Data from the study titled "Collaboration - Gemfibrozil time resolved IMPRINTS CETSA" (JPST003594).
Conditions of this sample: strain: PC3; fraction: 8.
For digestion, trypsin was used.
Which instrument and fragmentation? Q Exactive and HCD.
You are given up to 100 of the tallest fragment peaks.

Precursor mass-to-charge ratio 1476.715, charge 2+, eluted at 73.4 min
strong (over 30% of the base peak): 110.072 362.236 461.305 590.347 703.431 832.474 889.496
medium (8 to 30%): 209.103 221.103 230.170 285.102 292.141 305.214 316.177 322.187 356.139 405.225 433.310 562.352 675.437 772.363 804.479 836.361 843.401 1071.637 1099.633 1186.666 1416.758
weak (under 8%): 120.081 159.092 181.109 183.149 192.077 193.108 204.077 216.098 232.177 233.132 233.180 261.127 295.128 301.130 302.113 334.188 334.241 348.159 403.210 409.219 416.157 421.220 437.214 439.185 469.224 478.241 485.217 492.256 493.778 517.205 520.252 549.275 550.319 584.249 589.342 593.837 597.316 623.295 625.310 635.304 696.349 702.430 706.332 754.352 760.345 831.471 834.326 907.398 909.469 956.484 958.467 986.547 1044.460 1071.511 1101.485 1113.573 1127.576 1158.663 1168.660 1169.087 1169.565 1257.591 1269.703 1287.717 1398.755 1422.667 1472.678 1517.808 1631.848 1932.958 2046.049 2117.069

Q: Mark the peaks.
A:
295.13 → y_2 +FE
439.19 → y_4 +SG
836.36 → y_7 +HM[+15.9949]I
907.40 → y_8 +A
362.24 → b_1 +[+304.2071]-G
461.31 → b_2 +V
590.35 → b_3 +E
703.43 → b_4 +I
832.47 → b_5 +E
889.50 → b_6 +G
986.55 → b_7 +P
1099.63 → b_8 +L
1186.67 → b_9 +S
1287.72 → b_10 +T
1416.76 → b_11 +E
1517.81 → b_12 +T
1631.85 → b_13 +N
1932.96 → b_15 +WD
2046.05 → b_16 +I
2117.07 → b_17 +A
1127.58 → b_18²⁺ +H
635.30 → y_6-CH4SO
772.36 → y_7-CH4SO
843.40 → y_8-CH4SO
956.48 → y_9-CH4SO
1071.51 → y_10-CH4SO
1257.59 → y_11-CH4SO
1472.68 → y_13-CH4SO
1168.66 → b_9-H2O
1269.70 → b_10-H2O
1398.76 → b_11-H2O
334.24 → a_1
433.31 → a_2
562.35 → a_3
675.44 → a_4
804.48 → a_5
1071.64 → a_8
1158.66 → a_9
181.11 → int(AH-CO)
209.10 → int(AH)
216.10 → int(TN)
233.13 → int(M[+15.9949]I-CO)
261.13 → int(M[+15.9949]I)
285.10 → int(HM[+15.9949])
301.13 → int(NW)
302.11 → int(WD)
322.19 → int(IAH)
348.16 → int(M[+15.9949]IS)
356.14 → int(AHM[+15.9949])
416.16 → int(NWD)
437.21 → int(DIAH)
469.22 → int(IAHM[+15.9949])
485.22 → int(HM[+15.9949]IS)
517.21 → int(TNWD)
110.07 → immonium H
120.08 → immonium F
159.09 → immonium W
305.21 → tag ion

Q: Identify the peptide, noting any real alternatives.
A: [+304.2071]-GVEIEGPLSTETNWDIAHM[+15.9949]ISGFE [99%]

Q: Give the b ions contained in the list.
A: b1, b2, b3, b4, b5, b6, b7, b8, b9, b10, b11, b12, b13, b15, b16, b17 and b18.

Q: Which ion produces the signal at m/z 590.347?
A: m/z 590.347 is identified as b_3, representing the first 3 residues (GVE), charge 1+.